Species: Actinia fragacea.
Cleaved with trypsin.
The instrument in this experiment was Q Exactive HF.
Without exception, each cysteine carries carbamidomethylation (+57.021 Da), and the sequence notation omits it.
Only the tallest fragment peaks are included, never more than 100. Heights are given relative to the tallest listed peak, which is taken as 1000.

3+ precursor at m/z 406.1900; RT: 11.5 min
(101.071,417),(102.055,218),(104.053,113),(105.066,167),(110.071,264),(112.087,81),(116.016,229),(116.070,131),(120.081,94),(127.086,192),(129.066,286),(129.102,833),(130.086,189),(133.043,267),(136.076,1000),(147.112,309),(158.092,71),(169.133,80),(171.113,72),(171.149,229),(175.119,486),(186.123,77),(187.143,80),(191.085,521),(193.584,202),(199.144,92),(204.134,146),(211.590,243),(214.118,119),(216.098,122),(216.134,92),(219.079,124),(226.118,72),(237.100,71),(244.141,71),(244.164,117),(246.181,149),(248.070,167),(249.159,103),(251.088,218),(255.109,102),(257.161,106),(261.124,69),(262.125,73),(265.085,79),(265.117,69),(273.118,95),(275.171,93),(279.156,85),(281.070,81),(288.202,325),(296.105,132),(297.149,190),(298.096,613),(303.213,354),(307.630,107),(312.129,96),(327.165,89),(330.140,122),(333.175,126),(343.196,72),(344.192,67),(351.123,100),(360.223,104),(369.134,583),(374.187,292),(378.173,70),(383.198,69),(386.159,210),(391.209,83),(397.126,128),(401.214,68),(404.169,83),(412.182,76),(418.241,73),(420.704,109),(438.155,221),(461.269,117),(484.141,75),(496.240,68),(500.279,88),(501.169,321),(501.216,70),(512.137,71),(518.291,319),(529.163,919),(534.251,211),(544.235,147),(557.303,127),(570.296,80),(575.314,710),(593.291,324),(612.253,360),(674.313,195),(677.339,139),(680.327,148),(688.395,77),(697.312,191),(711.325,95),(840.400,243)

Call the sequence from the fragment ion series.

The precursor ion at m/z 406.1900 carries charge 3+, so its neutral mass is 1215.548 Da.

y series, reading in from the C-terminus, initial value water plus a proton (19.018):
y1 147.112: +128.094 = K
y2 246.181: +99.069 = V
y3 360.223: +114.042 = N
y4 461.269: +101.046 = T
y5 518.291: +57.022 = G
y6 575.314: +57.023 = G
y7 688.395: +113.081 = L/I
From the last y ion up to MH+: 528.16 = residues not identified by this step

We read the b series from the N-terminus, starting from a proton (1.007):
b2 298.096: +297.089 = a gap that may be C(+57.02) + H (this step gives no order)
b3 369.134: +71.038 = A
b4 529.163: +160.029 = C(+57.02)

These steps get as far as [297.089]ACLGGTNVK, leaving the gaps open. Each L may be isoleucine.

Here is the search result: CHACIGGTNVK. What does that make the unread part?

C[Carbamidomethyl]H accounts for the 297.089 gap (calc. 297.090).
The whole peptide comes to 1215.549 Da, against 1215.548 measured.

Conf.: high
Labelled peaks: Imm-H at 110.071; y1-H2O+ at 129.102; y1-NH3+ at 130.086; a1+ at 133.043; y1+ at 147.112; internal-GGT at 216.098; y2+ at 246.181; internal-GTN-H2O at 255.109; b4++ at 265.085; internal-GTN at 273.118; y6-H2O++ at 279.156; b2+ at 298.096; internal-GGTN at 330.140; y3-NH3+ at 343.196; b3-H2O+ at 351.123; y3+ at 360.223; b3+ at 369.134; y4+ at 461.269; y5-H2O+ at 500.279; a4+ at 501.169; y5+ at 518.291; b4+ at 529.163; y6-H2O+ at 557.303; y6+ at 575.314; y7+ at 688.395